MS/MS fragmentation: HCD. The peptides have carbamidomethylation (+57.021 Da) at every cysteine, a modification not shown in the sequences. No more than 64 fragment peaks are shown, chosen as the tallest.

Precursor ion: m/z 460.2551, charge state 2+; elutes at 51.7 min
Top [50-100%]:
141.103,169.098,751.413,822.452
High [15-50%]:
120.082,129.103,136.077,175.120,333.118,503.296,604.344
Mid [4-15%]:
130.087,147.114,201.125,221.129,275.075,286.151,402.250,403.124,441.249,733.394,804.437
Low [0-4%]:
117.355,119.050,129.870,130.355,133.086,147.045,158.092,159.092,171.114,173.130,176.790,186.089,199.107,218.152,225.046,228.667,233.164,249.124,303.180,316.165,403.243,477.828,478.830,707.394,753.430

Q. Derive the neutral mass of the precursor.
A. Applying (m/z − 1.00728) × 2 yields 918.496 Da.

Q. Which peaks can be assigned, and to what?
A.
- y1+ +R, 175.120
- y2+ +Q, 303.180
- y3+ +V, 402.250
- y4+ +T, 503.296
- y5+ +T, 604.344
- y6+ +F, 751.413
- y7+ +A, 822.452
- b2+ +PA, 169.098
- b3+ +F, 316.165
- y1-NH3+, 158.092
- y2-NH3+, 286.151
- y7-H2O+, 804.437
- a2+, 141.103
- internal TV-CO, 173.130
- internal TV, 201.125
- internal FT-CO, 221.129
- internal FT, 249.124
- imm. F, 120.082

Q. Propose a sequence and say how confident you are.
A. PAFTTVQR
Confidence: firm, 99%
Could also be: n/a

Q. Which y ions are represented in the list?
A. y1, y2, y3, y4, y5, y6 and y7.

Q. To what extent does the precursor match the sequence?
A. m/z (calc) = 460.2534; error = +3.6 ppm.

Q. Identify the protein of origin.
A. CCR4-NOT transcription complex subunit 10 (CNOT10, Q9H9A5), residues 736 to 743.